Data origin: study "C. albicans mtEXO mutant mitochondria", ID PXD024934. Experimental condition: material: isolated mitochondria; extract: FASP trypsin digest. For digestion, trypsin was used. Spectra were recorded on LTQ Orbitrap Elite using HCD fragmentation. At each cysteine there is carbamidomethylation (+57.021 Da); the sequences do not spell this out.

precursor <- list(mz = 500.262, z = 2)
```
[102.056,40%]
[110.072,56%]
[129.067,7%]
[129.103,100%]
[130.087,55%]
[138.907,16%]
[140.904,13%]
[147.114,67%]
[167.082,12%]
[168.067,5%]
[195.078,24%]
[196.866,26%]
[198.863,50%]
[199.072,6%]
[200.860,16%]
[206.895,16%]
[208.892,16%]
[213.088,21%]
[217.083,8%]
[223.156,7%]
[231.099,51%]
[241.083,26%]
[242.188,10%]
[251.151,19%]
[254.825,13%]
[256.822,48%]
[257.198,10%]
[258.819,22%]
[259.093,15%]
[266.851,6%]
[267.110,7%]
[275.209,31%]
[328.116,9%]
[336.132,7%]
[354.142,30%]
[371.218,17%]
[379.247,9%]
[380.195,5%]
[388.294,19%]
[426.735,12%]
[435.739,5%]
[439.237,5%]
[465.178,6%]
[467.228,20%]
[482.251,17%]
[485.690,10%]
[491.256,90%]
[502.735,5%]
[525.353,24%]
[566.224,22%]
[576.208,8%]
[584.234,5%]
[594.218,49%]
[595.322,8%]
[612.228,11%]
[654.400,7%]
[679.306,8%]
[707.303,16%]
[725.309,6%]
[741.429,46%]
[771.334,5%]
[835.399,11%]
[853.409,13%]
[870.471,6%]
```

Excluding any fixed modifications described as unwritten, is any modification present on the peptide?
No, none to report.

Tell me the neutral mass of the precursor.
Using (m/z − 1.00728) × 2, the mass is 998.509 Da.

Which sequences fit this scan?
EESEHLKK - 0.99

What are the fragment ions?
[(147.114, "y1+"), (275.209, "y2+"), (388.294, "y3+"), (525.353, "y4+"), (654.400, "y5+"), (741.429, "y6+"), (371.218, "y6++"), (870.471, "y7+"), (435.739, "y7++"), (259.093, "b2+"), (612.228, "b5+"), (725.309, "b6+"), (853.409, "b7+"), (129.103, "y1-H2O+"), (130.087, "y1-NH3+"), (257.198, "y2-H2O+"), (426.735, "y7-H2O++"), (241.083, "b2-H2O+"), (328.116, "b3-H2O+"), (594.218, "b5-H2O+"), (707.303, "b6-H2O+"), (835.399, "b7-H2O+"), (102.056, "a1+"), (231.099, "a2+"), (584.234, "a5+"), (491.256, "p-H2O++"), (199.072, "internal-ES-H2O"), (217.083, "internal-ES"), (223.156, "internal-HL-CO"), (242.188, "internal-LK"), (251.151, "internal-HL"), (267.110, "internal-EH"), (336.132, "internal-SEH-H2O"), (354.142, "internal-SEH"), (379.247, "internal-HLK"), (380.195, "internal-EHL"), (467.228, "internal-SEHL"), (110.072, "immonium H")]

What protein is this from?
Mitochondrial outer membrane protein OM14 C-terminal domain-containing protein (CAALFM_C101490WA, Q5A8Z9), residues 28 to 35.

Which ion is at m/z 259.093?
At m/z 259.093 the ion is b2+, which denotes the first 2 residues (EE), charge 1+.

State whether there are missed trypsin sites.
The chain stayed uncut after K7, which makes 1.